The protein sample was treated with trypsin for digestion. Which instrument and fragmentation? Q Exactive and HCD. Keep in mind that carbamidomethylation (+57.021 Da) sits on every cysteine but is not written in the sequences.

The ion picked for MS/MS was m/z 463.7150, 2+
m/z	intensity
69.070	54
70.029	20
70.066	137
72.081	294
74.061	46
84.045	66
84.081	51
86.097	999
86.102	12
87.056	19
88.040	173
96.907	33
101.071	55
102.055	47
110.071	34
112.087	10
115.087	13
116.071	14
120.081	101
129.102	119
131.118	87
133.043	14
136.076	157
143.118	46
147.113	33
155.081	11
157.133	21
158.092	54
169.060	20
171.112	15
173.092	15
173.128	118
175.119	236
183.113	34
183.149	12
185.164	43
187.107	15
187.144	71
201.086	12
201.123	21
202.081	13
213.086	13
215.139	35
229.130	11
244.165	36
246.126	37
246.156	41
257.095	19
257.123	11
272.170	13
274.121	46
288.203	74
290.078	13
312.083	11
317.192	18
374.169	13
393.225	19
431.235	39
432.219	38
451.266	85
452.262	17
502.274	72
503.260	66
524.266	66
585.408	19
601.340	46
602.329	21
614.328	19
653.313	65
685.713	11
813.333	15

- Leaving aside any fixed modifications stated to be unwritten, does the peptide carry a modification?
  None.

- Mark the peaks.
  y1 +R 175.12
y2 +A 246.16
y3 +F 393.23
y4 +M 524.27
y5 +E 653.31
y6 +C 813.33
b2 +IC 274.12
y1-NH3 158.09
y2-NH3 229.13
a2 246.13
immonium E-H2O 84.05
immonium L/I 86.10
immonium E 102.06
immonium R-NH3 112.09
immonium F 120.08
immonium C(cam) 133.04

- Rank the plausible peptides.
  ICEMFAR (near certain, 99%)
Likely co-fragmented peptide: ITSNASTIVANAAR (3+, m/z 463.59): b2 215.14, y3 317.19, y4 431.24, y5 502.27, y6 601.34